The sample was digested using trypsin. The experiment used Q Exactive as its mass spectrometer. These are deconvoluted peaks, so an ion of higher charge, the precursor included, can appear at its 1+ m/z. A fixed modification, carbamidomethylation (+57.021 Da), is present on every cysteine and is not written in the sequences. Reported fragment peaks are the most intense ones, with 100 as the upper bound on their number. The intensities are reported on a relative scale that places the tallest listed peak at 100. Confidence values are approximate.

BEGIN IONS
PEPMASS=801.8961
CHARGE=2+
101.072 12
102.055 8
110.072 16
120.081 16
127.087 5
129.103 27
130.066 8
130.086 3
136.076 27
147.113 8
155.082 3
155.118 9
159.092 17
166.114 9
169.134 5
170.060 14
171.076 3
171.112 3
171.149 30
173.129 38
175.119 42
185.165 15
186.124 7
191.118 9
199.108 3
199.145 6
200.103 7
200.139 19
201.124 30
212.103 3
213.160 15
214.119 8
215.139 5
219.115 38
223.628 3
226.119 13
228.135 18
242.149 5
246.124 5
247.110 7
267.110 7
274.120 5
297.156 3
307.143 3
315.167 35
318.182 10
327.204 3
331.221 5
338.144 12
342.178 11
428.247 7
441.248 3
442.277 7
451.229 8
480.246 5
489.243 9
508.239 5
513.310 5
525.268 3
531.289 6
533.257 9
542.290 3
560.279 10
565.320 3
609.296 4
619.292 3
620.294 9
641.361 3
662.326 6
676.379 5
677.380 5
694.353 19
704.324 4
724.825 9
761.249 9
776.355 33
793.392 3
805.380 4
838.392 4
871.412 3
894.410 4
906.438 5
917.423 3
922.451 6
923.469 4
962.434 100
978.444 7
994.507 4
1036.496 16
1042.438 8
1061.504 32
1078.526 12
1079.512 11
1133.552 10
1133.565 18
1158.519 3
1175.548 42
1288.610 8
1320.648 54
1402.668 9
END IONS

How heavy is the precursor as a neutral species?
1601.778 Da, calculated as (m/z − 1.00728) × 2.

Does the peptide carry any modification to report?
No modification to report.

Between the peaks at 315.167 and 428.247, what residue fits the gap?
The step is 113.080; leucine or isoleucine (L/I) has residue mass 113.084 and matches it.

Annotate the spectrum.
| m/z | ion |
|---|---|
| 101.072 | Imm-Q |
| 102.055 | Imm-E |
| 159.092 | Imm-W |
| 173.129 | a(2) |
| 175.119 | y(1) |
| 201.124 | b(2) |
| 297.156 | b(3)-H2O |
| 315.167 | b(3) |
| 327.204 | int VNL |
| 342.178 | int NLN |
| 428.247 | b(4) |
| 441.248 | int VNLN |
| 489.243 | y(4) |
| 525.268 | b(5)-NH3 |
| 542.290 | b(5) |
| 560.279 | y(5) |
| 641.361 | b(6) |
| 776.355 | y(7) |
| 793.392 | parent-NH3^2+ |
| 962.434 | y(8) |
| 1061.504 | y(9) |
| 1158.519 | y(10)-NH3 |
| 1175.548 | y(10) |
| 1402.668 | y(12) |

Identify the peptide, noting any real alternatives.
* TVNLNVWDTAGQER (confident)

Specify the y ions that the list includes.
y1, y4, y5, y7, y8, y9, y10 and y12.

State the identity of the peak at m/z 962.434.
The m/z 962.434 peak is y(8), meaning the last 8 residues (WDTAGQER), charge 1+.